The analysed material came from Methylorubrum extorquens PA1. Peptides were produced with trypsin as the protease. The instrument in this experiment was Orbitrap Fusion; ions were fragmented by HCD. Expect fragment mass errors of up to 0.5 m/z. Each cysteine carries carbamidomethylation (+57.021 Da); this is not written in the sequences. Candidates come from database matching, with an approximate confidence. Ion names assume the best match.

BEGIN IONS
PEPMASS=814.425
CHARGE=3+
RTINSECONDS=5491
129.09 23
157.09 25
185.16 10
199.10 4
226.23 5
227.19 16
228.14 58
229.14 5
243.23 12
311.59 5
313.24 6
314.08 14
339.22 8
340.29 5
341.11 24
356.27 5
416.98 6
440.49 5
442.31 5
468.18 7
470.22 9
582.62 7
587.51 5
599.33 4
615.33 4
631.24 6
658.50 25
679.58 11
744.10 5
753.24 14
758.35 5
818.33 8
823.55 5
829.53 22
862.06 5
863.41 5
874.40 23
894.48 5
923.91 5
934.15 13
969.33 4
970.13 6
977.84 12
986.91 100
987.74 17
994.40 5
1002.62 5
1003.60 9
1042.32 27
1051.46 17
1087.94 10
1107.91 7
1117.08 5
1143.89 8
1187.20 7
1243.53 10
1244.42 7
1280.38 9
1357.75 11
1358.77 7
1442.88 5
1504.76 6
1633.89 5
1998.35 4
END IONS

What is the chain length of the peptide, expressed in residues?
Residue count: 20.

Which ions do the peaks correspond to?
129.09 a(1), 157.09 b(1), 228.14 b(2), 313.24 a(3), 341.11 b(3), 442.31 a(4), 470.22 b(4), 679.58 y(11)²⁺, 744.10 y(12)-H2O²⁺, 753.24 y(12)²⁺, 874.40 y(14)²⁺, 977.84 y(16)-H2O²⁺ or y(16)-NH3²⁺, 986.91 y(16)²⁺, 1042.32 y(17)-H2O²⁺ or y(17)-NH3²⁺, 1051.46 y(17)²⁺, 1243.53 y(10)-NH3, 1244.42 y(10)-NH3 M+1, 1357.75 y(11), 1358.77 y(11) M+1, 1504.76 y(12), 1633.89 y(13)

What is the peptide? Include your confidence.
[Carbamyl]-LALEPQIEFPKDEEQTIIER - high

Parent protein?
Trigger factor (tig, A9W5F4), residues 86 to 105.